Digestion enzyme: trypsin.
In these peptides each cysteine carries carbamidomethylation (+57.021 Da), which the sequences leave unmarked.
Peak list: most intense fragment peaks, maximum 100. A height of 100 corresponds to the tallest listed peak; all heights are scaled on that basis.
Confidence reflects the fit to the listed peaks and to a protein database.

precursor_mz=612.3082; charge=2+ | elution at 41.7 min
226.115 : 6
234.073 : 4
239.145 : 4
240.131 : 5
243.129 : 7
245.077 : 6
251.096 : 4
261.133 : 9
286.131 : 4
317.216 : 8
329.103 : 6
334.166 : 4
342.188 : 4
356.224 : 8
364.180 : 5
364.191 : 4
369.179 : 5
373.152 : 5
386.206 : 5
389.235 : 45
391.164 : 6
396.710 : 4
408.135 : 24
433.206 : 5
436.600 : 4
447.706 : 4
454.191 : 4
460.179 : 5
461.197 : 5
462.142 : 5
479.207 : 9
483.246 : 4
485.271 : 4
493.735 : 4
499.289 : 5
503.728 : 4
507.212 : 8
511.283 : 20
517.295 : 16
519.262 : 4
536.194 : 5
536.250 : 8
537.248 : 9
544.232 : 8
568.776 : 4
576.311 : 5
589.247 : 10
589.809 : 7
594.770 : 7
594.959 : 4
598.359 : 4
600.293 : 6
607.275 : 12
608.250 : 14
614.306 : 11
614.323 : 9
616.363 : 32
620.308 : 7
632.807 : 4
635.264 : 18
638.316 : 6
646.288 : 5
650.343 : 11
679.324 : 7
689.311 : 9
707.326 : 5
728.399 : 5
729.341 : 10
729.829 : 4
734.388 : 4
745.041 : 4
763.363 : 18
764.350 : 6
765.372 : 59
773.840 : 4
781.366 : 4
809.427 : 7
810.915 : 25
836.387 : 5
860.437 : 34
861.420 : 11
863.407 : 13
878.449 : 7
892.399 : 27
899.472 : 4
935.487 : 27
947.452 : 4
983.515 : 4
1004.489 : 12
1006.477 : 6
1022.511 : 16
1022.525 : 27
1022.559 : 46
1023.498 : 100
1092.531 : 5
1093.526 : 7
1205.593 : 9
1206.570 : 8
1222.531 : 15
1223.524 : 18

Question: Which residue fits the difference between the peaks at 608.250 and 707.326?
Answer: The difference is 99.076, which corresponds to valine (V), residue mass 99.068.

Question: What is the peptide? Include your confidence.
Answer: TVYDEVQKEI
Assignment confidence: 99%

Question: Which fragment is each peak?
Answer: b3 (364.191) | y3 (389.235) | b4-H2O (461.197) | b4 (479.207) | int(EVQK) (485.271) | y4-H2O (499.289) | y4 (517.295) | y5-H2O (598.359) | b5 (608.250) | y5 (616.363) | a6 (679.324) | b6-H2O (689.311) | b6 (707.326) | y7 (860.437) | y8-NH3 (1006.477) | y8 (1023.498) | b9 (1092.531)

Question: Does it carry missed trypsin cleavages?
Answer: The number of missed sites is 1: after K8.